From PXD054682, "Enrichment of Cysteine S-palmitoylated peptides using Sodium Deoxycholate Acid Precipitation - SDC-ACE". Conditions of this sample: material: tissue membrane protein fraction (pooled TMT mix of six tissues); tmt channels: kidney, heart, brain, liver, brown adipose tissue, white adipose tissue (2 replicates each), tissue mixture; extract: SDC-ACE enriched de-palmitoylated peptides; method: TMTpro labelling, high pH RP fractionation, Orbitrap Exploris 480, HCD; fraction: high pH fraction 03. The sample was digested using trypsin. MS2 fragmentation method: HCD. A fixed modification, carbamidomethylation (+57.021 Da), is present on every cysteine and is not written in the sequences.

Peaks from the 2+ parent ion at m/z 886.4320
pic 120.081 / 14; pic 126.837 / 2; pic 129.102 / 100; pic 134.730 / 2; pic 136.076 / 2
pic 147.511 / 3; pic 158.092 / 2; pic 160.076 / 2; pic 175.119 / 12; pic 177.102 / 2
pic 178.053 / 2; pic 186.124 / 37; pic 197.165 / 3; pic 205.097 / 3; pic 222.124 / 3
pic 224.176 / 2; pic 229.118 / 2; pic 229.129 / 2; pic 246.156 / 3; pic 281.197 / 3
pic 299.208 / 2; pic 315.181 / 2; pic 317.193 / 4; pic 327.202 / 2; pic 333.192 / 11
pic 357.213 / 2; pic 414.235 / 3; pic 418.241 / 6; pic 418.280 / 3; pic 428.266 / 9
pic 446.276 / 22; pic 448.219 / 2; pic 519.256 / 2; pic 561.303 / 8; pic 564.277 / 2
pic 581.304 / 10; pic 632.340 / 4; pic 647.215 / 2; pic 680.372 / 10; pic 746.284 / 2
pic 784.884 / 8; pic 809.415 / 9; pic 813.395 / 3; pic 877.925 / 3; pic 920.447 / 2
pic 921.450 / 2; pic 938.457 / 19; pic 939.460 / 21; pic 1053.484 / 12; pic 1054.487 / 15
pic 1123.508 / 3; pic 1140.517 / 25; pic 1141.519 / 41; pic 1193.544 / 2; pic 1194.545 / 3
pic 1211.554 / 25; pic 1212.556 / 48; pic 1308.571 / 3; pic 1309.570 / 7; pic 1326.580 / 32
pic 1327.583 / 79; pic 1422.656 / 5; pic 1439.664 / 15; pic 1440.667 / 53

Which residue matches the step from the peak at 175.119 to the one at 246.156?
It works out to 71.037, which fits alanine (A) (residue mass 71.037).

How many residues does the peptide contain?
A total of 16 residues.

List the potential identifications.
FGKLDASDEEVYTAAR (0.99)

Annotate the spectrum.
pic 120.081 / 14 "imm(F)"; pic 126.837 / 2 "n/a"; pic 129.102 / 100 "n/a"; pic 134.730 / 2 "n/a"; pic 136.076 / 2 "imm(Y)"
pic 147.511 / 3 "n/a"; pic 158.092 / 2 "y1-NH3"; pic 160.076 / 2 "n/a"; pic 175.119 / 12 "y1"; pic 177.102 / 2 "a2"
pic 178.053 / 2 "n/a"; pic 186.124 / 37 "n/a"; pic 197.165 / 3 "n/a"; pic 205.097 / 3 "b2"; pic 222.124 / 3 "n/a"
pic 224.176 / 2 "n/a"; pic 229.118 / 2 "n/a"; pic 229.129 / 2 "y2-NH3"; pic 246.156 / 3 "y2"; pic 281.197 / 3 "n/a"
pic 299.208 / 2 "internal-GKL"; pic 315.181 / 2 "b3-H2O"; pic 317.193 / 4 "y3"; pic 327.202 / 2 "n/a"; pic 333.192 / 11 "b3"
pic 357.213 / 2 "internal-KLD"; pic 414.235 / 3 "internal-GKLD"; pic 418.241 / 6 "y4"; pic 418.280 / 3 "a4"; pic 428.266 / 9 "b4-H2O"
pic 446.276 / 22 "b4"; pic 448.219 / 2 "n/a"; pic 519.256 / 2 "n/a"; pic 561.303 / 8 "b5"; pic 564.277 / 2 "y5-NH3"
pic 581.304 / 10 "y5"; pic 632.340 / 4 "b6"; pic 647.215 / 2 "n/a"; pic 680.372 / 10 "y6"; pic 746.284 / 2 "n/a"
pic 784.884 / 8 "n/a"; pic 809.415 / 9 "y7"; pic 813.395 / 3 "n/a"; pic 877.925 / 3 "n/a"; pic 920.447 / 2 "y8-H2O"
pic 921.450 / 2 "y8-H2O isotope"; pic 938.457 / 19 "y8"; pic 939.460 / 21 "y8 isotope"; pic 1053.484 / 12 "y9"; pic 1054.487 / 15 "y9 isotope"
pic 1123.508 / 3 "n/a"; pic 1140.517 / 25 "y10"; pic 1141.519 / 41 "n/a"; pic 1193.544 / 2 "y11-H2O"; pic 1194.545 / 3 "n/a"
pic 1211.554 / 25 "y11"; pic 1212.556 / 48 "n/a"; pic 1308.571 / 3 "y12-H2O"; pic 1309.570 / 7 "n/a"; pic 1326.580 / 32 "y12"
pic 1327.583 / 79 "n/a"; pic 1422.656 / 5 "n/a"; pic 1439.664 / 15 "y13"; pic 1440.667 / 53 "n/a"

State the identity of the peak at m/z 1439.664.
The ion y13 gives the peak at m/z 1439.664; it corresponds to the last 13 residues (LDASDEEVYTAAR), charge 1+.